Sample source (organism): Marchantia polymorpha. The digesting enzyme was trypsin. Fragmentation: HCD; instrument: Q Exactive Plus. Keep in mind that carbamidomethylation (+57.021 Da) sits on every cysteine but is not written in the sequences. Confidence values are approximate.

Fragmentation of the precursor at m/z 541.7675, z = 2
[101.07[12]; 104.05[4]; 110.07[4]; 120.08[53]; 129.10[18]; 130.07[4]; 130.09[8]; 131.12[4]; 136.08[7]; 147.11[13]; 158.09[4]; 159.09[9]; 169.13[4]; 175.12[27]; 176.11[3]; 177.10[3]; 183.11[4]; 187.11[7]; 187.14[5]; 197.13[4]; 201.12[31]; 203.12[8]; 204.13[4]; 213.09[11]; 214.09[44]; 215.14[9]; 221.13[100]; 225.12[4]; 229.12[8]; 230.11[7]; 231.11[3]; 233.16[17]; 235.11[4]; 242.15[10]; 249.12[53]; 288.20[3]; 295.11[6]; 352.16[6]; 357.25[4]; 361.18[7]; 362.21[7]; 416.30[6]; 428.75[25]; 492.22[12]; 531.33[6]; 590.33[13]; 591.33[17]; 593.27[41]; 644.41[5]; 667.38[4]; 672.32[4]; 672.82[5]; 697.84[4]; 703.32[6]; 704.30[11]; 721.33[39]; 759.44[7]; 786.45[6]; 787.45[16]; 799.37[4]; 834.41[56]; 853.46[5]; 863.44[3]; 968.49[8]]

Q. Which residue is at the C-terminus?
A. R, that is, arginine.

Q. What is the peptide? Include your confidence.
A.
1. TFLQTMADR - 99%

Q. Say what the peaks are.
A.
ion	m/z
y1	175.12
y3	361.18
y4	492.22
y5	593.27
y6	721.33
y7	834.41
b2	249.12
b3	362.21
y1-NH3	158.09
y6-H2O	703.32
y6-NH3	704.30
y6-H2O^2	352.16
b2-H2O	231.11
a2	221.13
int(QT)	230.11
int(LQ)	242.15
immonium Q	101.07
immonium M	104.05
immonium F	120.08